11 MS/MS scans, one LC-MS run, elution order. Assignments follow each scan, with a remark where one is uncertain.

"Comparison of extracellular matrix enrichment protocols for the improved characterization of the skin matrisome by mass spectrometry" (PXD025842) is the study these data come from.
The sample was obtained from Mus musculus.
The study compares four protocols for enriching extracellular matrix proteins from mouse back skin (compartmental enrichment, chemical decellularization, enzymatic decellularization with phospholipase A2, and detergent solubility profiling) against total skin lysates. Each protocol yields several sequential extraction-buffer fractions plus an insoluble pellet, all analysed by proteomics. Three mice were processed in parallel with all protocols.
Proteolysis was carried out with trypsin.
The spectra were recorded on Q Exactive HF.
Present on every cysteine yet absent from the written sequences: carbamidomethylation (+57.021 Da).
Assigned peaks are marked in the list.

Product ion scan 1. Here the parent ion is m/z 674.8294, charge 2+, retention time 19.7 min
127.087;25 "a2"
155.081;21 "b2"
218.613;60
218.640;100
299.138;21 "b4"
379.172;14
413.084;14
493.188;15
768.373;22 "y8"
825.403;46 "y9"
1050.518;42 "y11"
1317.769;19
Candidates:
#1 GPSGPQGP[Oxidation]SGPP[Oxidation]GPK | very low, 10%
#2 GPSGPQGPSGP[Oxidation]P[Oxidation]GPK | very low, 10%
#3 GPSGPQGPSGPP[Oxidation]GP[Oxidation]K | very low, 10%
#4 anything else | medium, 70%
The doubt is over which residue is modified.
Measured neutral mass: 1347.644 Da

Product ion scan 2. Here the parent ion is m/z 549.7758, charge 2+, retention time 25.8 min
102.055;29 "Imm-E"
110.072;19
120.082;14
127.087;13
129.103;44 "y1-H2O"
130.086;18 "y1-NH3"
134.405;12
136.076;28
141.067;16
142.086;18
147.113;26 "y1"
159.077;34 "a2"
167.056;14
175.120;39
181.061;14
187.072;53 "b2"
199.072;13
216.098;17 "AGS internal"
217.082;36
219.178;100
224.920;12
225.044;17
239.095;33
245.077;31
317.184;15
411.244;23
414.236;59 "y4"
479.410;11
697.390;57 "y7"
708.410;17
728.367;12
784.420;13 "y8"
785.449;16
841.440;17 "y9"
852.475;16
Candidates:
#1 GEAGSP[Oxidation]GIP[Oxidation]GPK | low, 55%
#2 GEAGSP[Oxidation]GIPGP[Oxidation]K | very low, 20%
#3 anything else | very low, 25%
The doubt is over which residue is modified.
Measured neutral mass: 1097.537 Da

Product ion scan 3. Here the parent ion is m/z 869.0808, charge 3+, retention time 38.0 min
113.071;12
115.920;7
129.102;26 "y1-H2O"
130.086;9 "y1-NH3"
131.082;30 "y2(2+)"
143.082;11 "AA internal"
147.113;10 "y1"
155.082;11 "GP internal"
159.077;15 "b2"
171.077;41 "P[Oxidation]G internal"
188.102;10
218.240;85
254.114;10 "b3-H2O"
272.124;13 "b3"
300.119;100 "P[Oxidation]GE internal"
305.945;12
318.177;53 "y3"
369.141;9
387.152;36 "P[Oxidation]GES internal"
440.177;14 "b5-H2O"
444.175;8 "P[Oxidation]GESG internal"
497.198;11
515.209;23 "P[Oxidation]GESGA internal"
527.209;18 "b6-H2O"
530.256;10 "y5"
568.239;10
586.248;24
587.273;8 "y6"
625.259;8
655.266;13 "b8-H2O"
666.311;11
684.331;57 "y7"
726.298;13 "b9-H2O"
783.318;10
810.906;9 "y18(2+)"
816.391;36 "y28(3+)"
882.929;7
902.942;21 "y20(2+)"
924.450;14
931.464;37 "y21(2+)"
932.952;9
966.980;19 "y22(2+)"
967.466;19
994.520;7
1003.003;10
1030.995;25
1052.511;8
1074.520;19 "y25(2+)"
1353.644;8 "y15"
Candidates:
#1 GTP[Oxidation]GESGAAGPSGPIGSRGPSGAPGPDGNK | fairly high, 90%
Mods: oxidation on P3
Chemical formula: C106H169N35O42
Calculated monoisotopic mass: 2604.2164 Da
Intensity explained: 69%
Bonds covered: 14 of 29
Measured neutral mass: 2604.221 Da

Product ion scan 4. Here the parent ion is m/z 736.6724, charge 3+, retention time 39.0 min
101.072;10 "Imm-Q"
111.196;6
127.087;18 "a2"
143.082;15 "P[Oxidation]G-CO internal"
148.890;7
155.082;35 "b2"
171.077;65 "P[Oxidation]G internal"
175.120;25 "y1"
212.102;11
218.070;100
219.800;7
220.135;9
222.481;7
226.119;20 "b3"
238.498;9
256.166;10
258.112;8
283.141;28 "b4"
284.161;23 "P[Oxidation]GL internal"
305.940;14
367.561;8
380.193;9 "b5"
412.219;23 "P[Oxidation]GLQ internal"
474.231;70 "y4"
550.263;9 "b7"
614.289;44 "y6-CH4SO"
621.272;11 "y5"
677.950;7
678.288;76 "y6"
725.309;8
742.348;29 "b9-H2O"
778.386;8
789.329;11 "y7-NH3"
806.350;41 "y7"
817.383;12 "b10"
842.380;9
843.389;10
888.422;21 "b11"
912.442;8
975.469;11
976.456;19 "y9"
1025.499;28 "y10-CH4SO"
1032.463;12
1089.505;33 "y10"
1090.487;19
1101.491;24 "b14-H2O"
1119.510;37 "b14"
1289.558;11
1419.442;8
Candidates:
#1 GPAGPP[Oxidation]GPP[Oxidation]GASGSP[Oxidation]GLQGM[Oxidation]P[Oxidation]GER | medium, 70%
#2 anything else | very low, 30%
Measured neutral mass: 2206.995 Da

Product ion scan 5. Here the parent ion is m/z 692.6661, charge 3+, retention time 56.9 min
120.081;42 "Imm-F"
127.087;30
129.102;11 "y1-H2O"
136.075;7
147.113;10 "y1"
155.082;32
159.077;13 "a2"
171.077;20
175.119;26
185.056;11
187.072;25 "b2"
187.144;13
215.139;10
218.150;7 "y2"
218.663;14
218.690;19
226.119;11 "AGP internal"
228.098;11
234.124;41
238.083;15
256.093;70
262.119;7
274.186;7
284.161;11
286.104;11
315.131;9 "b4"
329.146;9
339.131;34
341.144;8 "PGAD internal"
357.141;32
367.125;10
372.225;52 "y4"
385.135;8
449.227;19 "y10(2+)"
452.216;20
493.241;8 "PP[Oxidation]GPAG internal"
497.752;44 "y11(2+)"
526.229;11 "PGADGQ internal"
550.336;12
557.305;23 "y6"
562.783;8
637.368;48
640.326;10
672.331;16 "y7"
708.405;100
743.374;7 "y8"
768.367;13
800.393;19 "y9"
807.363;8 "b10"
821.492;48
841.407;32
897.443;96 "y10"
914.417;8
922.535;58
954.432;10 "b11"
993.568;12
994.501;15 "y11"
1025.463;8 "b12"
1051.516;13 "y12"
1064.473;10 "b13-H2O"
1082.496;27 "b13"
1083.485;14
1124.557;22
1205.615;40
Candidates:
#1 GEAGPP[Oxidation]GPAGFAGPPGADGQPGAK | medium, 65%
#2 anything else | very low, 35%
Measured neutral mass: 2074.976 Da

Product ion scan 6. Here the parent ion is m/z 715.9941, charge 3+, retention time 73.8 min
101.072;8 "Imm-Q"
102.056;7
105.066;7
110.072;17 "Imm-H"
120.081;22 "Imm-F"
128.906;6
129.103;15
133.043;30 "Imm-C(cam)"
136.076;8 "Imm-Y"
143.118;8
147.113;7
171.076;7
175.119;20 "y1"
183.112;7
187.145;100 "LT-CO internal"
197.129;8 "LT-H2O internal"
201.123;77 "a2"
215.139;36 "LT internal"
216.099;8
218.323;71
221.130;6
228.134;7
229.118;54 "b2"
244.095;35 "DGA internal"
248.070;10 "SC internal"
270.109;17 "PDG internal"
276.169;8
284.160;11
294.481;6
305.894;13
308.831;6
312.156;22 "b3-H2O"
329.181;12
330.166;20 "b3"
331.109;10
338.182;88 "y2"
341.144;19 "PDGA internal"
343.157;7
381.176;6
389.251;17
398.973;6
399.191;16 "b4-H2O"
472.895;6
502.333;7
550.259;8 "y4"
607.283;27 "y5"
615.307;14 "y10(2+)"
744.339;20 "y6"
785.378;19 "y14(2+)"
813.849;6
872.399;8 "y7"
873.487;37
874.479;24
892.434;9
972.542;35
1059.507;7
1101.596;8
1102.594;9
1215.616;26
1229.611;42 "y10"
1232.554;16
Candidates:
#1 N[Deamidated]LTSCPDGAPFIQHGPDYR | fairly high, 90%
Mods: deamidation on N1
Chemical formula: C93H136N26O31S
Calculated monoisotopic mass: 2144.9586 Da
Intensity explained: 63%
Bonds covered: 10 of 18
Measured neutral mass: 2144.960 Da

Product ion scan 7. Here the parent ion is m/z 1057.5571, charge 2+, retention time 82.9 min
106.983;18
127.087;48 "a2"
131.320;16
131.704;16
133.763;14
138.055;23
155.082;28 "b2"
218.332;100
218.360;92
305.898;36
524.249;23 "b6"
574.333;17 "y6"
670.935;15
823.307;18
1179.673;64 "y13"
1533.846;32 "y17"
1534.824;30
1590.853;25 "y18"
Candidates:
#1 GPP[Oxidation]GAQGPP[Oxidation]GSPGPLGIAGLTGAR | very low, 35%
#2 anything else | medium, 65%
Measured neutral mass: 2113.100 Da

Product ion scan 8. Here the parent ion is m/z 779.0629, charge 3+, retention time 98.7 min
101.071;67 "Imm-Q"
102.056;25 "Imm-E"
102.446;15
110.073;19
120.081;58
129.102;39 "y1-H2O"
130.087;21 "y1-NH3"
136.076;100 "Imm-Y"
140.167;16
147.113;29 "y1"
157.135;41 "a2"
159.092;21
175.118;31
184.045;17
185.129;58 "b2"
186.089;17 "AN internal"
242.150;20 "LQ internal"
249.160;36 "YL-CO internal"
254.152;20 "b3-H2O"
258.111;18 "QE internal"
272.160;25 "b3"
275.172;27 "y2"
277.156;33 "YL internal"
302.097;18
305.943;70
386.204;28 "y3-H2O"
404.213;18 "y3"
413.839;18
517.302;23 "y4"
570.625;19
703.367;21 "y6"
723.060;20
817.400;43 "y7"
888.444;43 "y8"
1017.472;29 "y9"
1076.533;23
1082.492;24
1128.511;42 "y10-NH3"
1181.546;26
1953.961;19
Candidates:
#1 LASYLDNVQALQEANADLEQK selected as M+2 | fairly high, 90%
#2 LASYLDN[Deamidated]VQALQEANADLEQK selected as M+1 | very low, 5%
The 1 Da shift has two readings: isotope or deamidation.
Mods: none
Chemical formula: C100H161N27O37
Calculated monoisotopic mass: 2332.1547 Da
Intensity explained: 67%
Bonds covered: 10 of 20
Measured neutral mass: 2334.167 Da (M+2 peak)

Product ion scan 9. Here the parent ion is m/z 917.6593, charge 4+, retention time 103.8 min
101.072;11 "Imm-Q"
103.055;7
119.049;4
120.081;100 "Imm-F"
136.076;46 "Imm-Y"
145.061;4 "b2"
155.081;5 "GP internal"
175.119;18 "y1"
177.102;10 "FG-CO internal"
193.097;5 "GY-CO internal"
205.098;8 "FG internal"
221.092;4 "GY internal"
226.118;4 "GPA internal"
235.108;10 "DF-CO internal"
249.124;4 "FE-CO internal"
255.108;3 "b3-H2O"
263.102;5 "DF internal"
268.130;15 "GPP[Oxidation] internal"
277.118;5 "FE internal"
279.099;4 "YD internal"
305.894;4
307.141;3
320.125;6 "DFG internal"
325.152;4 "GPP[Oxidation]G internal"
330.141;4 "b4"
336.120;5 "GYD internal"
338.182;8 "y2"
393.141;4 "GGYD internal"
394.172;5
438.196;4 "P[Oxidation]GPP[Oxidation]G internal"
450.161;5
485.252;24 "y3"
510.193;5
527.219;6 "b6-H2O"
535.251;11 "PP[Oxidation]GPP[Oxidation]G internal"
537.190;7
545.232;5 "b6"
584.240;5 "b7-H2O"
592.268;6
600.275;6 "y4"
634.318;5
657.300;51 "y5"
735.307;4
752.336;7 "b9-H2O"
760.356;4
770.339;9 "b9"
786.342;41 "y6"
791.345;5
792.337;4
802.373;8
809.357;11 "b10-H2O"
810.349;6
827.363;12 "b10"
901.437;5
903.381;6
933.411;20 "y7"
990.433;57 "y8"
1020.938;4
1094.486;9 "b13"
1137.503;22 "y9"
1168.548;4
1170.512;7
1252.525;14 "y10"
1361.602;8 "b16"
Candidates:
#1 GSQGSQGPAGPP[Oxidation]GPP[Oxidation]GPP[Oxidation]GPP[Oxidation]GVSGGGYDFGFEGDFYR | very low, 25%
#2 anything else | medium, 75%
Measured neutral mass: 3666.608 Da

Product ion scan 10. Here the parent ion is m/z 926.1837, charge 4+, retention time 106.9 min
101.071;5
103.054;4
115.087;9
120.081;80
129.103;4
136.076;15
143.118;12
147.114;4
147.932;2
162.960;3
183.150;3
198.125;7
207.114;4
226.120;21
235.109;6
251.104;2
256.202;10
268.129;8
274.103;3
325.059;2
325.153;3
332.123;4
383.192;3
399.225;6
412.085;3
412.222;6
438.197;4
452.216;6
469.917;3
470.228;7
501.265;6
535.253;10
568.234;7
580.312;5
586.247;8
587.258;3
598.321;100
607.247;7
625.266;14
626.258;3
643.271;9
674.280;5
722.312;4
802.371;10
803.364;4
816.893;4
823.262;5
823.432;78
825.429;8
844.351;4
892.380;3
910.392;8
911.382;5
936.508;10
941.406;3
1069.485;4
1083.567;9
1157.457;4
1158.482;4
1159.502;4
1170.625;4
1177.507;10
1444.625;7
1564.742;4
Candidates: unassigned
Measured neutral mass: 3700.706 Da

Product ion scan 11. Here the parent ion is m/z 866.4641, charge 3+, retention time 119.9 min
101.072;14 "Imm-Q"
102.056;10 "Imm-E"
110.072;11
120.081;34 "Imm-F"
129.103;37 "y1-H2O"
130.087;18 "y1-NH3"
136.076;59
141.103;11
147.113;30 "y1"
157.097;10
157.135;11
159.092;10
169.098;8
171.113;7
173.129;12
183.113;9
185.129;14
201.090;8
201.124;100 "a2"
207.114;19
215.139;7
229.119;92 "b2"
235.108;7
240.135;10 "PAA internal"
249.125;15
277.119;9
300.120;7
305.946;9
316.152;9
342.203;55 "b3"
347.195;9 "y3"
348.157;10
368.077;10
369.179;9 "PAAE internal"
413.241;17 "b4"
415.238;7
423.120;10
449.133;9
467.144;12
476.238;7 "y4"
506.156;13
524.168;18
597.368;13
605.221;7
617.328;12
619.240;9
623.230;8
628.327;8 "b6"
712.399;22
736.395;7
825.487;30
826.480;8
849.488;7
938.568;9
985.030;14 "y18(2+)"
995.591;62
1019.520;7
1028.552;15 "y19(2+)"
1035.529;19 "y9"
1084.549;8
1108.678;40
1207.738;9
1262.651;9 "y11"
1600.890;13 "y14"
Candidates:
#1 DILAQSPAAEPLKNIGILFEEAEK selected as M+1 | low, 60%
#2 DILAQ[Deamidated]SPAAEPLKNIGILFEEAEK | very low, 25%
The 1 Da shift has two readings: isotope or deamidation.
Measured neutral mass: 2596.370 Da (M+1 peak)